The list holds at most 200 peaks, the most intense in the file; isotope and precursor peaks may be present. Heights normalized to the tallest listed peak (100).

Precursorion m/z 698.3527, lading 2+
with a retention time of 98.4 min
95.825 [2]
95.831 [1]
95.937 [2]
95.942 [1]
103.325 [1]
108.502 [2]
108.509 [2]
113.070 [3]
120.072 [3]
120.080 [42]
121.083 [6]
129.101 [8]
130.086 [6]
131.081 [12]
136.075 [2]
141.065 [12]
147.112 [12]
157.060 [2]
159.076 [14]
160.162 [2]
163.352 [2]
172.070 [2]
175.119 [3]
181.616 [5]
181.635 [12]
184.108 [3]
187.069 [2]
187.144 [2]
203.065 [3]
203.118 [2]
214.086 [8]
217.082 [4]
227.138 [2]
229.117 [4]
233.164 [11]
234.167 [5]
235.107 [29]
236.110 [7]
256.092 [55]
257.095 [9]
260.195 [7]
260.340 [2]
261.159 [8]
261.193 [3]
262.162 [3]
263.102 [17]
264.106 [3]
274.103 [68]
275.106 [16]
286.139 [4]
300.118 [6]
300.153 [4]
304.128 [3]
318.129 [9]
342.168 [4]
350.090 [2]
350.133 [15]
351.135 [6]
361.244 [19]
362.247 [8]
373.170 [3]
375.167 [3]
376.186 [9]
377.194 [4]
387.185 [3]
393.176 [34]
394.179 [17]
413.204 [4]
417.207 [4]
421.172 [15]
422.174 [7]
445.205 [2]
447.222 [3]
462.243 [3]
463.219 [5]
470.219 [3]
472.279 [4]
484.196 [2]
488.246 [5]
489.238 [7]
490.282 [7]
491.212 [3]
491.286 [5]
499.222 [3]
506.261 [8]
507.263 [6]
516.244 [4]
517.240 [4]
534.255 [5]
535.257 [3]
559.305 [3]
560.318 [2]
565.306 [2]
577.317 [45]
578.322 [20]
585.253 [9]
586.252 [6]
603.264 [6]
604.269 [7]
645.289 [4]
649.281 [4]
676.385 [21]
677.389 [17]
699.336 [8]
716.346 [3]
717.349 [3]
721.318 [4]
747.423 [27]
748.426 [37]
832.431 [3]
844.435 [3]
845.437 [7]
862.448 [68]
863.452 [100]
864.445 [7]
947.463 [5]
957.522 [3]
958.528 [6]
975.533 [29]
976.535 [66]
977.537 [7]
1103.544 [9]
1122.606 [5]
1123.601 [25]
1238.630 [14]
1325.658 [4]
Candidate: ASDFLDAVSETIK (almost certain, 99%)
Chemical formula: C61H98N14O23
Calculated mass: 1394.6929 Da
Stretches of unproven order: A1-S2
Identified fragments: 147.112 is y1 | 260.195 is y2 | 361.244 is y3 | 490.282 is y4 | 577.317 is y5 | 676.385 is y6 | 747.423 is y7 | 862.448 is y8 | 975.533 is y9 | 1122.606 is y10 | 159.076 is b2 | 274.103 is b3 | 421.172 is b4 | 534.255 is b5 | 649.281 is b6 | 129.101 is y1-H2O | 130.086 is y1-NH3 | 472.279 is y4-H2O | 559.305 is y5-H2O | 844.435 is y8-H2O | 957.522 is y9-H2O | 141.065 is b2-H2O | 256.092 is b3-H2O | 516.244 is b5-H2O | 131.081 is a2 | 393.176 is a4 | 506.261 is a5 | 187.069 is internal-DA | 203.065 is internal-SD | 217.082 is internal-SE | 229.117 is internal-LD | 233.164 is internal-FL-CO | 235.107 is internal-DF-CO | 261.159 is internal-FL | 263.102 is internal-DF | 286.139 is internal-DAV | 300.118 is internal-SET-H2O | 300.153 is internal-LDA | 318.129 is internal-SET | 350.133 is internal-SDF | 373.170 is internal-DAVS | 376.186 is internal-DFL | 387.185 is internal-AVSE | 447.222 is internal-FLDA | 463.219 is internal-SDFL | 491.212 is internal-DFLD | 120.080 is imm(F) | 121.083 is imm(F) 13C | 236.110 is internal-DF-CO 13C | 257.095 is b3-H2O 13C | 262.162 is internal-FL 13C | 264.106 is internal-DF 13C | 275.106 is b3 13C | 351.135 is internal-SDF 13C | 362.247 is y3 13C | 394.179 is a4 13C | 422.174 is b4 13C | 491.286 is y4 13C | 535.257 is b5 13C | 578.322 is y5 13C | 677.389 is y6 13C

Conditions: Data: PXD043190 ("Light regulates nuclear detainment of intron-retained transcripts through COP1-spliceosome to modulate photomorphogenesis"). Species sampled: Arabidopsis thaliana. Conditions of this sample: genotype: DCS3 overexpression (HA tag); treatment: immunoprecipitation bait DCS3 (HA tag). The digest was prepared with trypsin. Spectra were recorded on Orbitrap Fusion using HCD fragmentation.